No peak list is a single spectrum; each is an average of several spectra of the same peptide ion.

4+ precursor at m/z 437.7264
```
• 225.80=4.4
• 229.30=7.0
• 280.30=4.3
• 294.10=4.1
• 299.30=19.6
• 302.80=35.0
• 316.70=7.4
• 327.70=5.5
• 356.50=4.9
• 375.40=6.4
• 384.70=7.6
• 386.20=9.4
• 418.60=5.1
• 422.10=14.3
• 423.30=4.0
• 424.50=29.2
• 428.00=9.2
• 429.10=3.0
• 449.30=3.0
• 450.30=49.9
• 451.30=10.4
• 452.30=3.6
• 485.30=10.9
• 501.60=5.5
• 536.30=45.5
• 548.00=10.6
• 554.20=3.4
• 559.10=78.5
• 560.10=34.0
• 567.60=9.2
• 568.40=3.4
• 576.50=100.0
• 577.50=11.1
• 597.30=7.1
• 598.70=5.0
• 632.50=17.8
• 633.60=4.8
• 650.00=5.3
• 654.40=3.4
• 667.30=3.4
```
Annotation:
  450.30 y4
  597.30 y5 +F
  299.30 y5 2+
  654.40 y6 +G
  327.70 y6 2+
  559.10 y10 2+
  422.10 y11 3+ +F
  536.30 y14 3+ +KDV
  386.20 b4
  485.30 b5 +V
  316.70 b6 2+ +F
  548.00 b10 2+
  576.50 b11 2+ +G
  650.00 b12 2+ +F
  567.60 b11-H2O 2+
  632.50 y11 2+ or b6
  451.30 y4 isotope
Assignment: AAKDVFNKGYGFGM[Oxidation]VK, confident
Molecular formula: C80H122N20O22S
Monoisotopic mass: 1746.8763 Da
Cleavages seen: 7 of 15
From protein: Non-selective voltage-gated ion channel VDAC3 (Vdac3, Q9R1Z0)
Residues: 13-28
Taxon: Rattus norvegicus

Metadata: Sample source (organism): Rattus norvegicus. Fragmentation was done with CID. Low-resolution MS/MS; allow 0.5 m/z on fragment masses.